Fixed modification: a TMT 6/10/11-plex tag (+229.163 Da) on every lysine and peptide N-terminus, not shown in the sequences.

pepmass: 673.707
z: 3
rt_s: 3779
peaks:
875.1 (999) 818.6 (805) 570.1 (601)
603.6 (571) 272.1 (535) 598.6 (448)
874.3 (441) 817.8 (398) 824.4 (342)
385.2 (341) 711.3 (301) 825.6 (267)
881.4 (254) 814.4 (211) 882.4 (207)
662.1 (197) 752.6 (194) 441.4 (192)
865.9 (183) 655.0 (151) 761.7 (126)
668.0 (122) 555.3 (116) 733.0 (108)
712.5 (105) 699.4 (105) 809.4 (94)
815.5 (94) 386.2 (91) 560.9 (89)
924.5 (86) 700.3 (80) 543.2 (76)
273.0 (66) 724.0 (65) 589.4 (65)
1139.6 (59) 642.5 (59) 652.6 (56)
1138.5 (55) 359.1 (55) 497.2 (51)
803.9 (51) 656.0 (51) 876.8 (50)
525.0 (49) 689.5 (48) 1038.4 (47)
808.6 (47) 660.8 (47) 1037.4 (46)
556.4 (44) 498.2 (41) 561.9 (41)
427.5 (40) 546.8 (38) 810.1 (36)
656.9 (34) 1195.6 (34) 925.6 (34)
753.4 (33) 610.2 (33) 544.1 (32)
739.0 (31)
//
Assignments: 272.1 -> y2+; 385.2 -> y3+; 555.3 -> y5+; 642.5 -> y6+; 699.4 -> y7+; 814.4 -> y8+; 1138.5 -> y11+; 570.1 -> y11++; 1195.6 -> y12+; 598.6 -> y12++; 655.0 -> y13++; 739.0 -> y15++; 359.1 -> b1+; 543.2 -> b3+; 711.3 -> b5+; 824.4 -> b6+; 881.4 -> b7+; 441.4 -> b7++; 546.8 -> b9++; 603.6 -> b10++; 660.8 -> b11++; 689.5 -> b12++; 733.0 -> b13++; 761.7 -> b14++; 817.8 -> b15++; 874.3 -> b16++; 560.9 -> y11-H2O++; 589.4 -> y12-H2O++; 724.0 -> b13-H2O++; 752.6 -> b14-H2O++; 809.4 -> b15-H2O++ or b15-NH3++; 865.9 -> b16-H2O++ or b16-NH3++; 668.0 -> precursor-H2O+++; 386.2 -> y3+ M+1; 544.1 -> b3+ M+1; 556.4 -> y5+ M+1; 712.5 -> b5+ M+1; 815.5 -> y8+ M+1
Hits: {"EPSPALGPNLDGSGLLPR": "99%"}
Mods: only the fixed ones | Molecular formula: C86[13C]4H148N23[15N]O28 | Backbone bonds with an ion: 13 of 17 | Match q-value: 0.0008 | Protein: E3 ubiquitin-protein ligase TRIM56 (TRIM56, Q9BRZ2) | Residues: 473-490 | Species: Homo sapiens | Observed mass: 2018.099 Da | Order not fixed by the main ion series: P2-S3, P4-A5, P8-N9, P17-R18

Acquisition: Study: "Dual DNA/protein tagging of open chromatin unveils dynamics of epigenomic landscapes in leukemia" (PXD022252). The sample was taken from Homo sapiens. The study introduces iDAPT, a combined transposase/peroxidase method that tags DNA and proteins at accessible chromatin, and uses iDAPT-MS to identify proteins bound to open chromatin. It was applied to human leukemia cell lines, including granulocytic differentiation of acute promyelocytic leukemia cells. Conditions are multiplexed by TMT labelling within each run. Biotin-labelled nuclear lysates enriched on streptavidin beads, on-bead LysC/trypsin digestion, TMT labelling, pooling, basic reversed-phase fractionation into 24 fractions; nanoLC on Accucore C18, Orbitrap Fusion with SPS-MS3 TMT quantification. Sample conditions: material: nuclear lysate; extract: streptavidin enrichment of biotin-tagged chromatin proteins. Protease for the digest: trypsin. Instrument: LTQ Orbitrap, CID. Fragment masses are of low resolution, good to about 0.5 m/z.